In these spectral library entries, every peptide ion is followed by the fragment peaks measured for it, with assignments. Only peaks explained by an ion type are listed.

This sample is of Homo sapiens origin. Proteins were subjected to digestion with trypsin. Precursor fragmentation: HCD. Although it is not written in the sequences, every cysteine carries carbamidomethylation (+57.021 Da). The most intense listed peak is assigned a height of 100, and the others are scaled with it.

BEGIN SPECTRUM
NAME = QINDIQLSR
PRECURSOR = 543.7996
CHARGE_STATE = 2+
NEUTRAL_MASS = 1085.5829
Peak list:
101.072 (9) [a1] 175.119 (20) [y1] 214.155 (50) [a2] 224.139 (11) [b2-H2O] 225.123 (11) [b2-NH3]
242.150 (11) [b2] 262.152 (18) [y2] 339.167 (12) [b3-NH3] 375.236 (28) [y3] 453.210 (13) [b4-H2O]
454.192 (28) [b4-NH3] 486.265 (6) [y4-NH3] 503.295 (52) [y4] 534.794 (83) [precursor-H2O++] 616.378 (43) [y5]
731.403 (26) [y6] 845.449 (100) [y7] 958.526 (9) [y8]
END SPECTRUM
How sure: 0.99

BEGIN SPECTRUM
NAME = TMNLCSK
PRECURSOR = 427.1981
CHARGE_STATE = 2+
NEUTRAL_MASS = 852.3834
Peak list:
104.054 (18) [M immonium] 129.103 (49) [y1-H2O] 130.087 (13) [y1-NH3] 133.043 (43) [C(cam) immonium] 147.113 (35) [y1]
205.101 (77) [a2] 233.095 (26) [b2] 234.145 (15) [y2] 376.676 (5) [y6++] 388.165 (14) [int. NLC]
394.176 (48) [y3] 507.260 (19) [y4] 604.276 (20) [y5-NH3] 621.303 (100) [y5] 752.343 (15) [y6]
END SPECTRUM
How sure: 0.99

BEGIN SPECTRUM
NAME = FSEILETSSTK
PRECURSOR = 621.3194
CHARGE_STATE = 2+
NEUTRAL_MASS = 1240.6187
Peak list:
102.056 (10) [E immonium] 120.081 (96) [F immonium] 129.103 (7) [y1-H2O] 147.077 (7) [int. SS-CO] 147.113 (10) [y1]
175.071 (8) [int. SS] 189.087 (6) [int. TS] 199.072 (9) [int. SE-H2O] 207.113 (37) [a2] 215.139 (5) [int. EI-CO]
217.082 (9) [int. SE] 217.097 (37) [b2-H2O] 235.109 (29) [b2] 243.135 (13) [int. EI] 330.168 (8) [int. SEI]
335.192 (6) [y3] 346.140 (53) [b3-H2O] 364.151 (32) [b3] 422.225 (15) [y4] 449.241 (11) [a4]
477.237 (13) [b4] 523.274 (36) [y5] 652.316 (47) [y6] 765.400 (100) [y7] 878.485 (46) [y8]
989.515 (7) [y9-H2O] 1007.527 (45) [y9] 1076.545 (9) [y10-H2O] 1094.559 (32) [y10]
END SPECTRUM
How sure: 0.99